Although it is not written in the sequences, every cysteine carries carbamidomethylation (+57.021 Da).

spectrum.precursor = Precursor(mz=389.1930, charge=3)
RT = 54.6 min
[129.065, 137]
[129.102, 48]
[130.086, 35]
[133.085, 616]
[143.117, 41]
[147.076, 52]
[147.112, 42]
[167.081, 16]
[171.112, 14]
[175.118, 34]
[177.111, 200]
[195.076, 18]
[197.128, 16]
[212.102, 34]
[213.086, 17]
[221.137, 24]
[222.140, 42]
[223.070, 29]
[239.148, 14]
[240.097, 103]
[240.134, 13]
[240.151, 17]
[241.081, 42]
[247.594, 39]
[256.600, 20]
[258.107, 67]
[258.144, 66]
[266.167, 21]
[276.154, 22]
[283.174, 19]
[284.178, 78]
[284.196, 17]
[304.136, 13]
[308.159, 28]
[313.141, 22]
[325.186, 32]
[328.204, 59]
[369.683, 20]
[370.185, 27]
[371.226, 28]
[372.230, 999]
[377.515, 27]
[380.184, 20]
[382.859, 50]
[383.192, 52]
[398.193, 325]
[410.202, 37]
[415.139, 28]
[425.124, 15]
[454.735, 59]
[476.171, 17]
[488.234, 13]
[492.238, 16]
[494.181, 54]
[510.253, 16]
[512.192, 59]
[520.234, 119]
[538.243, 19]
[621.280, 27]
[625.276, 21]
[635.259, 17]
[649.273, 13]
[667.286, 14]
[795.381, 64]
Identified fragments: 129.102 is y1-H2O; 130.086 is y1-NH3; 147.112 is y1; 240.097 is b2-H2O; 241.081 is b2-NH3; 247.594 is y4-H2O^2; 256.600 is y4^2; 258.107 is b2; 258.144 is y2-H2O; 276.154 is y2; 284.196 is int. IGL; 304.136 is y5-H2O^2; 313.141 is y5^2; 369.683 is y6^2; 383.192 is p-H2O^3; 398.193 is y7^2; 410.202 is b4-H2O; 415.139 is y3; 454.735 is y8^2; 494.181 is y4-H2O; 510.253 is y9-NH3^2; 512.192 is y4; 625.276 is y5; 795.381 is y7
Match: EQIGLIPDEK and an aluminium ion in place of three protons (+23.958 Da), position not fixed by the fragments
Estimated confidence: 90%
From protein: Uncharacterized protein (NVIE_004540, A0A060HGB8) | Precursor neutral mass: 1164.557 Da

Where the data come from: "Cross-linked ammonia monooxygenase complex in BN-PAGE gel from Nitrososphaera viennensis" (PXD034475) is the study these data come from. Biological source: Nitrososphaera viennensis EN76. The sample: strain: EN76; material: membrane protein complex (ammonia monooxygenase band); treatment: DSSO cross-linking; medium: freshwater medium with ammonium chloride and pyruvate, continuous culture; extract: DDM membrane extract, BN-PAGE band 7. Proteins were cut into peptides with trypsin. Acquisition details: instrument Q Exactive HF, fragmentation HCD.